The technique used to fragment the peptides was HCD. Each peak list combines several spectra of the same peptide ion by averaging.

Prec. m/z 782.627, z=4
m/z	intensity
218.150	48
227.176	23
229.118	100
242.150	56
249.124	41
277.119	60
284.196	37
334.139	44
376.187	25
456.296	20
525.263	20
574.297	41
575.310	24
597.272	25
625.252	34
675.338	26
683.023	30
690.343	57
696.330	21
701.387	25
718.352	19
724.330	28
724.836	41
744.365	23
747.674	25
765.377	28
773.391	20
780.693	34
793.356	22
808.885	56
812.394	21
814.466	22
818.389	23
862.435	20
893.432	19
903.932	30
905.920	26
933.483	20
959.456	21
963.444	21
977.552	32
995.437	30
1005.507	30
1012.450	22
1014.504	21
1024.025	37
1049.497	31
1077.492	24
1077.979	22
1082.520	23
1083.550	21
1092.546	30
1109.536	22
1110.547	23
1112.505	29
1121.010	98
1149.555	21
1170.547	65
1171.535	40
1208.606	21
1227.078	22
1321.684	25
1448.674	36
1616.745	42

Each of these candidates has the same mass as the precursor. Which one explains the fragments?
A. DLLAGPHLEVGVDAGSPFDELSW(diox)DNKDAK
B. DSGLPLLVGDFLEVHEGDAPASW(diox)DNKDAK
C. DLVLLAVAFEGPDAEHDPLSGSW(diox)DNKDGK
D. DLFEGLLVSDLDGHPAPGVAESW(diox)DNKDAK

Choice D, DLFEGLLVSDLDGHPAPGVAESW(diox)DNKDAK.

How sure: very strong
Ions assigned: y2 at 218.150, internal LL at 227.176, b2 at 229.118, internal FE-CO at 249.124, internal FE at 277.119, internal GLL at 284.196, internal FEG at 334.139, b3 at 376.187, y5 at 575.310, b6 at 675.338, y6 at 690.343, y13²⁺ at 724.836, y21³⁺ at 747.674, y22³⁺ at 780.693, y15²⁺ at 808.885, y23³⁺ at 818.389, y17²⁺ at 905.920, y18²⁺ at 963.444, y8 at 995.437, y20²⁺ at 1077.492, y20²⁺ 13C at 1077.979, b22²⁺ at 1110.547, y21-NH3²⁺ at 1112.505, y21²⁺ at 1121.010, y22²⁺ at 1170.547, y23²⁺ at 1227.078, y13 at 1448.674, y15 at 1616.745